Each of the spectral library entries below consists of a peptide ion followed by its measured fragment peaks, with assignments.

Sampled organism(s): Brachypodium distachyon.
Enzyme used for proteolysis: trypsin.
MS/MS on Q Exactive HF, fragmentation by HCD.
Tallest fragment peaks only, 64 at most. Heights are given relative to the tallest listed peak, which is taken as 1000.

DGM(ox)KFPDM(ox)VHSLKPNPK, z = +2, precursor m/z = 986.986
129.10 / 534 = y1-18
212.10 / 63 = internal-PN
212.14 / 74
215.36 / 75
215.38 / 62
226.16 / 106 = y2-18
244.17 / 533 = y2
276.14 / 95 = internal-M(ox)K
302.08 / 59 = b3-18
302.65 / 257
320.09 / 434 = b3
326.18 / 73
358.21 / 76 = y3
384.19 / 247 = b4-64
430.18 / 60 = b4-18
448.18 / 306 = b4
455.26 / 1000 = y4
503.26 / 69
513.24 / 153
531.26 / 450 = b5-64
567.26 / 191 = a5
577.24 / 247 = b5-18
583.35 / 244 = y5
593.35 / 99
594.35 / 154
595.25 / 651 = b5
636.36 / 319
637.36 / 675
689.87 / 74 = y12^2
696.44 / 68 = y6
701.86 / 93
760.84 / 90
763.40 / 74 = y13^2
783.48 / 173 = y7
807.34 / 87 = b7
833.42 / 84
860.46 / 84
865.44 / 84
865.92 / 58
897.47 / 140 = y16-64^2
914.48 / 102
920.53 / 203 = y8
922.98 / 232
923.49 / 294
924.47 / 133
925.46 / 68
929.47 / 97 = y16^2
943.48 / 586
945.98 / 145
954.99 / 901 = prec-64^2
969.47 / 146
977.97 / 75 = prec-18^2
978.47 / 138 = prec-17^2
1019.59 / 59 = y9
1102.64 / 62 = y10-64
1166.62 / 120 = y10
1255.84 / 74
1314.72 / 551 = y12-64
1378.71 / 742 = y12
1390.69 / 88
1454.70 / 134 = b13-64
1461.78 / 144 = y13-64
1518.70 / 89 = b13
1525.78 / 170 = y13
Chance of being right: 99%